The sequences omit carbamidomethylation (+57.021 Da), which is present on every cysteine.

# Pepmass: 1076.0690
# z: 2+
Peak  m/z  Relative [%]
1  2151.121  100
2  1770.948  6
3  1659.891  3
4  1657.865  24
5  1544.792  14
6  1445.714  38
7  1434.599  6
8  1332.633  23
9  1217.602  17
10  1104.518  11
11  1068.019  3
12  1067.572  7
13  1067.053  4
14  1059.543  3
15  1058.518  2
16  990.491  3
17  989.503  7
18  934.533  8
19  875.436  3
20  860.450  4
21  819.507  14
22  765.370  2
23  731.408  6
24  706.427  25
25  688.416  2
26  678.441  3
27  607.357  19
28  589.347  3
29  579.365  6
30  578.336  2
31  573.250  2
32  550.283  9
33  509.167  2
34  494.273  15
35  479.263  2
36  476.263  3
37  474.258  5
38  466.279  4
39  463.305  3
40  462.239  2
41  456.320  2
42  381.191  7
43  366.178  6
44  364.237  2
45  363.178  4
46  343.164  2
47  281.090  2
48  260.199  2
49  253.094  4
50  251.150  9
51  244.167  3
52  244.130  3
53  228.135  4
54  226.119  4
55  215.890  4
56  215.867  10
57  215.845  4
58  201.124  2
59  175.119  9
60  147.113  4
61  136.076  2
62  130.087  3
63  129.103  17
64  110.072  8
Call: KDHLLVIDIDEERTPITGS - almost certain
Molecular formula: C93H155N25O33
Precursor error: +0.7 ppm
Intensity explained: 76%
Bond coverage: 11 of 18
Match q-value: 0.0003
From protein: Phosphoribulokinase/uridine kinase domain-containing protein (LOC100840924, I1HQF4)
Location: 403-421
Observed mass: 2150.123 Da
Annotated peaks: H immonium (110.072); b2-H2O (226.119); b2 (244.130); int(HL) (251.150); int(DH) (253.094); b3-H2O (363.178); int(HLL) (364.237); int(DHL) (366.178); b3 (381.191); int(HLLV) (463.305); a4 (466.279); y5 (474.258); b4-H2O (476.263); int(DHLL) (479.263); b4 (494.273); a5 (579.365); b5-H2O (589.347); b5 (607.357); b6-H2O (688.416); b6 (706.427); y7 (731.408); b7 (819.507); y8 (860.450); b8 (934.533); y10 (1104.518); y11 (1217.602); y12 (1332.633); y13 (1445.714); y14 (1544.792); y15 (1657.865); b14-H2O (1659.891); y16 (1770.948); precursor (2151.121)

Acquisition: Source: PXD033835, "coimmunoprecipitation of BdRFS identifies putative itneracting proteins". Sample origin: Brachypodium distachyon. Sample details: material: leaf; health: healthy; extract: co-immunoprecipitation eluate, in-gel trypsin digest. Digestion: trypsin. Instrument for these spectra: Q Exactive HF. Fragment peaks have been charge-reduced to 1+ wherever their charge could be determined.